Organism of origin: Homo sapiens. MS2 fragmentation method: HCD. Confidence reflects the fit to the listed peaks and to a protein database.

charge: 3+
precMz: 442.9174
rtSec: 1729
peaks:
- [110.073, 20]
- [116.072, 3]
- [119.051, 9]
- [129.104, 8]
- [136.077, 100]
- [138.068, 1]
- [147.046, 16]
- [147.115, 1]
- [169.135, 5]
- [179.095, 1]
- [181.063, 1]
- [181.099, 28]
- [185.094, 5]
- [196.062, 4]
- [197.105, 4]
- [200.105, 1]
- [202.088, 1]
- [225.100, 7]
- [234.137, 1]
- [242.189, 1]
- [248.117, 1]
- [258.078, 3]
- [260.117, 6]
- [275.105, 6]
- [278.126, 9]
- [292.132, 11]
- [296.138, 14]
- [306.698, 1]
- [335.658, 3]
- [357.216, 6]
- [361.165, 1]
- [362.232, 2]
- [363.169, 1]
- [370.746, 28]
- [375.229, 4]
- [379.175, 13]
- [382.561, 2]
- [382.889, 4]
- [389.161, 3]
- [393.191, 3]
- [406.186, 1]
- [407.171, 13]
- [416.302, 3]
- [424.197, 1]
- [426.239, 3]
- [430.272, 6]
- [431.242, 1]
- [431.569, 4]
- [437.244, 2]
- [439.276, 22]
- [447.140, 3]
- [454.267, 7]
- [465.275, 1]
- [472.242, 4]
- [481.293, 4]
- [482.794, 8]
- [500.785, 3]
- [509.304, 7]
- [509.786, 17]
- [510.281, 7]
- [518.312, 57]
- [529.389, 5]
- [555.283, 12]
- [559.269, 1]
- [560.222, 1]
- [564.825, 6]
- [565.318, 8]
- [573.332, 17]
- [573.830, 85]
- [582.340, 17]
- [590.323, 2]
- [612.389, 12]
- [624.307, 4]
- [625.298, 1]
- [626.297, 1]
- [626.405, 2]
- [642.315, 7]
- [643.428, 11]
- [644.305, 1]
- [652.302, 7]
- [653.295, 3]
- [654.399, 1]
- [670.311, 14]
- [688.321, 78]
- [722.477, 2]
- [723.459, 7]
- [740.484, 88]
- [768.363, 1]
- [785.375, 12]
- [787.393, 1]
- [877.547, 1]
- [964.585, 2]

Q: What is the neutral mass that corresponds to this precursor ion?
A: 1325.730 Da; that is (m/z − 1.00728) times 3.

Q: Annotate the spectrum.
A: 416.302 = y3 | 529.389 = y4 | 643.428 = y5 | 740.484 = y6 | 370.746 = y6++ | 877.547 = y7 | 439.276 = y7++ | 964.585 = y8 | 482.794 = y8++ | 518.312 = y9++ | 582.340 = y10++ | 292.132 = b2 | 363.169 = b3 | 242.189 = y2-H2O | 626.405 = y5-NH3 | 723.459 = y6-NH3 | 362.232 = y6-NH3++ | 509.304 = y9-H2O++ | 573.332 = y10-H2O++ | 573.830 = y10-NH3++ | 275.105 = b2-NH3 | 437.244 = prec-NH3+++ | 197.105 = int(SH-CO) | 200.105 = int(QA) | 225.100 = int(SH) | 278.126 = int(ASH-H2O) | 296.138 = int(ASH) | 393.191 = int(ASHP) | 424.197 = int(QASH) | 481.293 = int(PNLR) | 110.073 = imm H | 136.077 = imm Y

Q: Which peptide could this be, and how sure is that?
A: YQASHPNLRKL
Conf.: very high

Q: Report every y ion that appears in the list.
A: y3, y4, y5, y6, y7, y8, y9 and y10.